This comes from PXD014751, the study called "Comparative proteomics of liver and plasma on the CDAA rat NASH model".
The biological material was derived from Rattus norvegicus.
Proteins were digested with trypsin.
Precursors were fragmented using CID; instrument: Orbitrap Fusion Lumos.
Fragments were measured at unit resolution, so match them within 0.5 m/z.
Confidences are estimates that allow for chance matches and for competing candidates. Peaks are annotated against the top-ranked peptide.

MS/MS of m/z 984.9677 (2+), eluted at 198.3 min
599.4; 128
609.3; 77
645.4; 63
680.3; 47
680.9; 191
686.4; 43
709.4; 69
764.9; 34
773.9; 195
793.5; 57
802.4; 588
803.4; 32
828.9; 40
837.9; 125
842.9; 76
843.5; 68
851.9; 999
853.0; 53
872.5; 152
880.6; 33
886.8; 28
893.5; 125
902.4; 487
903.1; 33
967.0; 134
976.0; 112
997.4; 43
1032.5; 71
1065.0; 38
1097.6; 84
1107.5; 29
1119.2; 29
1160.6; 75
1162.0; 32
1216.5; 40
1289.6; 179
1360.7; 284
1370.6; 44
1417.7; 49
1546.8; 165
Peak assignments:
599.4  b3
609.3  y6
680.3  y7
686.4  b4
872.5  b5
976.0  p-H2O 2+
1032.5  b6
1097.6  y10
1160.6  b7
1289.6  b8
1360.7  b9
1370.6  y12
1417.7  b10
1546.8  b11
Candidate: (+229.16)-QLQSWC(+57.02)QEAGEGVTF (99%)
Modified residues: a TMT 6/10/11-plex tag on the N-terminus and carbamidomethylation on C6
Monoisotopic mass: 1967.9250 Da
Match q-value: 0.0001
Precursor neutral mass: 1967.921 Da
Peptide ends: one end was not made by the enzyme
Order not fixed by the main ion series: Q1-Q3, G12-F15